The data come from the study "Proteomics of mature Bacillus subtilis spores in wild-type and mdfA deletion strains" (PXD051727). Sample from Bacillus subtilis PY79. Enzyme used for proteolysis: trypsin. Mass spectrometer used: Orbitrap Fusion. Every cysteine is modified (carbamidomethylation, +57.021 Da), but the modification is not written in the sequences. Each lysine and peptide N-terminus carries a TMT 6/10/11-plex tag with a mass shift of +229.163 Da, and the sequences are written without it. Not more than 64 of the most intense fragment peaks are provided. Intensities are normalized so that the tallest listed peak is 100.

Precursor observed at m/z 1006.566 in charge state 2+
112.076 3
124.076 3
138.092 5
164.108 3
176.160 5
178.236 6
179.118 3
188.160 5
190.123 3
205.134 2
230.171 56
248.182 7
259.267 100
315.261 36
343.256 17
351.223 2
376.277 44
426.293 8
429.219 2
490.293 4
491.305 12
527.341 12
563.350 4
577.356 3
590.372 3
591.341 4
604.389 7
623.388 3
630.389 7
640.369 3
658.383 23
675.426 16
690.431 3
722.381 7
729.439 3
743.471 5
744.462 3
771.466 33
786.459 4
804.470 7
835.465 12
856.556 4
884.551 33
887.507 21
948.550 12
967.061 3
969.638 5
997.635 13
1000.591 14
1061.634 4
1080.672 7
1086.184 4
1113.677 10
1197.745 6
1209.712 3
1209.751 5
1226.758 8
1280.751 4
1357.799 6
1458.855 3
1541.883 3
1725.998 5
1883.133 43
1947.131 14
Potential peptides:
1) IM(ox)TMLLIM(ox)EALDK [98%]
Mods: oxidation on M2 and oxidation on M8 | Formula: C83[13C]8H160N16[15N]2O25S3 | Calculated monoisotopic mass: 2011.1173 Da | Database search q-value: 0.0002 | Protein's organism: Bacillus subtilis | Stretches of unproven order: none
Peak labels: 230.171 whole tag; 315.261 a1; 343.256 b1; 376.277 y1; 426.293 b2-64; 490.293 b2; 491.305 y2; 527.341 b3-64; 563.350 a3; 591.341 b3; 604.389 y3; 658.383 b4-64; 675.426 y4; 722.381 b4; 771.466 b5-64; 786.459 y5-18; 804.470 y5; 835.465 b5; 884.551 b6-64; 887.507 y6-64; 948.550 b6; 997.635 b7-64; 1000.591 y7-64; 1061.634 b7; 1113.677 y8-64; 1226.758 y9-64; 1357.799 y10-64; 1458.855 y11-64